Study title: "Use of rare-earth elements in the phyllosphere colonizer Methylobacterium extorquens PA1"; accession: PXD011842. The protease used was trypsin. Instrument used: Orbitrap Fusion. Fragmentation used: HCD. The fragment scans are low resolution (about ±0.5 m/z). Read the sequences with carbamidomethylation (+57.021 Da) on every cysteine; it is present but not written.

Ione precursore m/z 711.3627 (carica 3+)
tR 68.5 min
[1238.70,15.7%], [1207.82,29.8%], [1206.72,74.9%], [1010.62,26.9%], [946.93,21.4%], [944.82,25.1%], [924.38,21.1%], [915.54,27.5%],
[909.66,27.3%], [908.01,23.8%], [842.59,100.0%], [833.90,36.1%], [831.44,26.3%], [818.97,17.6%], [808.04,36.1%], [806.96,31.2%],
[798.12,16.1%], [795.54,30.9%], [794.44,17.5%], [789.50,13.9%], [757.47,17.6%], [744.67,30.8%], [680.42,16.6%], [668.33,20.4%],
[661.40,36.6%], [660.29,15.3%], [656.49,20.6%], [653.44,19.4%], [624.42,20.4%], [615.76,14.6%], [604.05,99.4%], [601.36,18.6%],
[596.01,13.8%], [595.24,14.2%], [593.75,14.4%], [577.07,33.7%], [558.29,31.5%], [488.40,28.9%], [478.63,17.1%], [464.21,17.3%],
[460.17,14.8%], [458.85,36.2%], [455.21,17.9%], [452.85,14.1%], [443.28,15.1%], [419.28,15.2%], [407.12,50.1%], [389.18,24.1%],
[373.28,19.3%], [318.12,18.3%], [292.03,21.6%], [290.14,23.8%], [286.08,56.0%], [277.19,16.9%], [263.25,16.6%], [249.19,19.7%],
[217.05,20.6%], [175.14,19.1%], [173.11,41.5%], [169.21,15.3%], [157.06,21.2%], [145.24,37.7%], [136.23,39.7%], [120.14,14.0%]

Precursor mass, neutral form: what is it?
Evaluating 3 × (m/z − 1.00728) gives 2131.066 Da.

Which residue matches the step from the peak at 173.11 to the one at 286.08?
Gap 112.97: leucine or isoleucine (L/I), residue mass 113.08.

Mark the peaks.
120.14 imm. F | 136.23 imm. Y | 145.24 a2 | 173.11 b2 | 175.14 y1 | 286.08 b3 | 373.28 y3 | 488.40 y4 | 601.36 y5 | 604.05 y11^2+ | 661.40 y12^2+ | 757.47 b15-H2O^2+ | 795.54 y7 | 806.96 y15^2+ | 842.59 y16^2+ | 909.66 y8 | 924.38 y17^2+ | 1010.62 y9 | 1206.72 y11 | 1207.82 y11 iso1

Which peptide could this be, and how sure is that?
1) TALYAGSFDPVTNGHLDVVR - 99%

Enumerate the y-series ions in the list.
y1, y3, y4, y5, y7, y8, y9, y11, y12, y15, y16 and y17.

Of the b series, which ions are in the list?
b2 and b3.

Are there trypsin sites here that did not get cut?
No, none.